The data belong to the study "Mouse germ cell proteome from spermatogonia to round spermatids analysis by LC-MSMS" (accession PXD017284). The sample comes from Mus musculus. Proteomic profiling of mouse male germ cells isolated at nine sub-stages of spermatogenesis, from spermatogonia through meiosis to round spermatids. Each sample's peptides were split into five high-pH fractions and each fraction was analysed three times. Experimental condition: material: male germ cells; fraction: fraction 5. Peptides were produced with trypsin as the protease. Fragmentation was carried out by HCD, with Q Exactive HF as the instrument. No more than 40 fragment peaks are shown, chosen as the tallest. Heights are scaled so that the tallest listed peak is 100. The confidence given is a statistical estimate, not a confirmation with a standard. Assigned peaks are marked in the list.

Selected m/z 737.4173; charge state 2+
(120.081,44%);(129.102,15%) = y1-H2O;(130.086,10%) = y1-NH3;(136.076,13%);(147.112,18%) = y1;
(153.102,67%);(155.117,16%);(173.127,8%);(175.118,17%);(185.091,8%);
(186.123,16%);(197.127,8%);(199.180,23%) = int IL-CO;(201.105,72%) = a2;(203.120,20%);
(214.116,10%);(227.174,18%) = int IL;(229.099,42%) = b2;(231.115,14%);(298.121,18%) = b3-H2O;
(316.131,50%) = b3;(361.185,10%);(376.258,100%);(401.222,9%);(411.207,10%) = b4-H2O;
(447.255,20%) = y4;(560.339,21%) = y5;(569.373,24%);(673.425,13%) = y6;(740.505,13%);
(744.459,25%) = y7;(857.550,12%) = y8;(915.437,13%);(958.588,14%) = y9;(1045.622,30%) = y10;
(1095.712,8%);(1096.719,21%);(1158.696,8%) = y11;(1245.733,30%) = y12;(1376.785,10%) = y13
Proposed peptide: PMSLSTIAILNSVK
Estimated confidence: 0.99
Competing matches: none
Elemental formula: C65H116N16O20S; Monoisotopic mass: 1472.8273 Da; Matched intensity: 51%; Cleavages seen: 11 of 13; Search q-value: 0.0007; Protein: Condensin-2 complex subunit D3 (Ncapd3, Q6ZQK0); Residues: 1357-1370; Precursor neutral mass: 1472.820 Da; Order not fixed by the main ion series: N11-V13